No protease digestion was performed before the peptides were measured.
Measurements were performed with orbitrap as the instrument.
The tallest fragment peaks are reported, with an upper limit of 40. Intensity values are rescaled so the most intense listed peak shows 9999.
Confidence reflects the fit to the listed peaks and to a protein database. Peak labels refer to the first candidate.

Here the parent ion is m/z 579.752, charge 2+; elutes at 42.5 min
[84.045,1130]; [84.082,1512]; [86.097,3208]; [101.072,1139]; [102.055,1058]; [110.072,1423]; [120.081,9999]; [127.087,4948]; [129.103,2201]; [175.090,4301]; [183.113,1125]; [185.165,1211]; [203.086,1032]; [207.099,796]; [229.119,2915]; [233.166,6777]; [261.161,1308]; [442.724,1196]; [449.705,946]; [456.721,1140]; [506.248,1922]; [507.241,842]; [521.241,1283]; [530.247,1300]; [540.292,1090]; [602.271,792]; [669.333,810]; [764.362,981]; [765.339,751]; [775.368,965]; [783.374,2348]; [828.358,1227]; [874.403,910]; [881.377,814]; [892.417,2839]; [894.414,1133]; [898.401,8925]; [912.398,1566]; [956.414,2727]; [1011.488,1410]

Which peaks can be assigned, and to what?
175.090 is a_2, 229.119 is y_2-H2O, 892.417 is y_7-CH4SO, 956.414 is y_7, 828.358 is y_6, 101.072 is immonium Q, 84.045 is immonium E-H2O, 102.055 is immonium E, 203.086 is b_2, 764.362 is y_6-CH4SO, 602.271 is b_5, 765.339 is b_6

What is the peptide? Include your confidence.
AMQDRYM(+15.99)EV, probability 99%
Likely co-fragmented peptide: FLDNERHEV/2 at m/z 579.78, with 261.161 is b_2, 540.292 is y_4, 669.333 is y_5, 783.374 is y_6, 898.401 is y_7, 1011.488 is y_8